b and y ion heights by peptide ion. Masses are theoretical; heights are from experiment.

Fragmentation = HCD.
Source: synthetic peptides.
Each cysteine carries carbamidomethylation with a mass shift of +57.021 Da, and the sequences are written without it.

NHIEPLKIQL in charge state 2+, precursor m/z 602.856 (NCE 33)
132.102	2	y1
252.109	100	b2
260.160	15	y2
365.193	38	b3
373.245	4	y3
416.737	1	b7(2+)
473.279	6	b8(2+)
494.236	36	b4
501.340	10	y4
537.309	4	b9(2+)
545.835	8	y9(2+)
591.289	3	b5
614.424	1	y5
704.373	24	b6
711.476	25	y6
832.468	9	b7
840.519	11	y7
945.552	5	b8
953.603	9	y8

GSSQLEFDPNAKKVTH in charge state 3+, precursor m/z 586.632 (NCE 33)
129.066	2	y2(2+)
145.061	9	b2
156.077	36	y1
257.124	12	y2
356.193	4	y3
360.151	4	b4
399.235	4	y7(2+)
447.761	100	y8(2+)
473.235	4	b5
484.288	6	y4
505.275	10	y9(2+)
578.809	28	y10(2+)
612.383	5	y5
643.330	40	y11(2+)
683.420	5	y6
699.872	38	y12(2+)
763.902	2	y13(2+)
797.463	4	y7
807.418	3	y14(2+)
894.516	20	y8
1009.543	4	y9
1156.611	3	y10

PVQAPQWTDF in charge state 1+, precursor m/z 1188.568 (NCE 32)
166.086	2	y1
197.128	18	b2
281.113	9	y2
325.187	100	b3
382.161	7	y3
396.224	63	b4
493.277	14	b5
568.240	32	y4
621.336	21	b6
793.352	87	y6
807.415	10	b7
864.389	17	y7
908.462	3	b8
1023.489	3	b9

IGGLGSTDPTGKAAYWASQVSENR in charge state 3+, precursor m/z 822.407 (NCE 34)
171.113	39	b2
175.119	17	y1
228.134	100	b3
289.162	36	y2
341.218	6	b4
398.240	3	b5
410.201	1	y7(2+)
418.204	8	y3
485.272	1	b6
505.237	55	y4
604.305	43	y5
701.346	10	b8
732.363	28	y6
755.376	3	y13(2+)
783.887	5	y14(2+)
788.394	2	b16(2+)
819.396	90	y7
834.410	2	y15(2+)
882.937	28	y16(2+)
890.433	83	y8
899.447	2	b10
940.450	4	y17(2+)
956.468	3	b11
990.974	3	y18(2+)
1024.508	1	b21(2+)
1034.490	5	y19(2+)
1063.001	10	y20(2+)
1076.512	58	y9
1119.543	2	y21(2+)
1148.054	2	y22(2+)
1155.600	2	b13
1176.564	6	y23(2+)
1226.638	4	b14
1239.575	34	y10
1310.612	28	y11
1381.650	32	y12
1389.701	2	b15
1509.745	2	y13
1566.766	6	y14
1667.814	2	y15
1764.866	4	y16

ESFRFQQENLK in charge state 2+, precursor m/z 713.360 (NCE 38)
147.113	83	y1
217.082	7	b2
260.197	43	y2
374.240	19	y3
462.222	7	b7(2+)
520.251	36	b4
526.743	4	b8(2+)
667.320	18	b5
795.378	56	b6
923.437	52	b7
1052.480	86	b8
1166.522	100	b9
1279.607	8	b10
1296.670	7	y10

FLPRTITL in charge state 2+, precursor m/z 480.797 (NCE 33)
132.102	12	y1
261.160	7	b2
350.721	3	y6(2+)
603.382	2	y5
615.361	3	b5
700.435	100	y6
728.445	4	b6
813.519	3	y7
829.493	4	b7

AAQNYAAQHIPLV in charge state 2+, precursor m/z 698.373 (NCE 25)
118.086	2	y1
143.081	10	b2
231.170	4	y2
271.140	17	b3
328.223	100	y3
385.183	14	b4
441.307	7	y4
478.223	8	b9(2+)
534.765	12	b10(2+)
548.246	23	b5
578.366	8	y5
583.291	14	b11(2+)
619.283	9	b6
627.336	19	y11(2+)
639.833	17	b12(2+)
662.854	4	y12(2+)
706.425	6	y6
777.462	16	y7
818.379	3	b8
848.499	27	y8
955.438	13	b9
1011.562	12	y9
1068.522	47	b10
1125.605	18	y10
1253.664	2	y11

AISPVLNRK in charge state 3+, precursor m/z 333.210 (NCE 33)
147.113	4	y1
185.128	9	b2
265.674	2	y4(2+)
303.214	3	y2
315.208	4	y5(2+)
363.735	35	y6(2+)
407.251	7	y7(2+)
417.257	26	y3
530.341	100	y4
629.409	72	y5
726.462	13	y6
813.494	2	y7

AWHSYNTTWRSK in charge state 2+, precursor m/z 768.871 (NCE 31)
234.145	2	y2
258.124	5	b2
390.246	4	y3
395.183	41	b3
482.215	12	b4
571.783	4	y9(2+)
640.313	100	y10(2+)
645.278	2	b5
652.302	4	b10(2+)
677.373	6	y5
695.818	4	b11(2+)
733.352	9	y11(2+)
759.321	4	b6
778.421	8	y6
860.369	1	b7
892.464	16	y7
1055.527	30	y8
1142.559	69	y9
1279.618	15	y10

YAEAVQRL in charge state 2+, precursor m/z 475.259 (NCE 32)
132.102	2	y1
235.108	37	b2
258.169	2	y4(2+)
288.203	7	y2
364.150	9	b3
416.262	23	y3
435.187	3	b4
515.330	28	y4
586.367	56	y5
715.410	100	y6
786.447	54	y7

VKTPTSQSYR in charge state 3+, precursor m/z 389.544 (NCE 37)
175.119	100	y1
228.171	5	b2
329.218	4	b3
338.182	8	y2
419.706	1	y7(2+)
425.214	21	y3
553.273	9	y4
640.305	12	y5
741.353	5	y6
838.405	7	y7

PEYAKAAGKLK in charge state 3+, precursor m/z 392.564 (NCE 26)
147.113	89	y1
227.103	62	b2
258.679	9	y5(2+)
260.197	26	y2
294.197	34	y6(2+)
295.153	14	b5(2+)
330.671	46	b6(2+)
358.245	14	y7(2+)
366.190	11	b7(2+)
390.166	44	b3
393.763	25	y8(2+)
445.313	57	y4
458.748	22	b9(2+)
461.203	32	b4
475.295	78	y9(2+)
515.290	15	b10(2+)
516.350	70	y5
539.816	100	y10(2+)
587.388	61	y6
589.298	16	b5
715.482	7	y7

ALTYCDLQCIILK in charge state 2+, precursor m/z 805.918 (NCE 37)
147.113	45	y1
185.128	100	b2
260.197	59	y2
286.176	53	b3
373.281	42	y3
486.365	21	y4
581.802	3	y9(2+)
646.396	45	y5
724.297	3	b6
774.454	31	y6
887.538	31	y7
1002.565	45	y8
1162.596	58	y9
1325.659	16	y10
1426.707	7	y11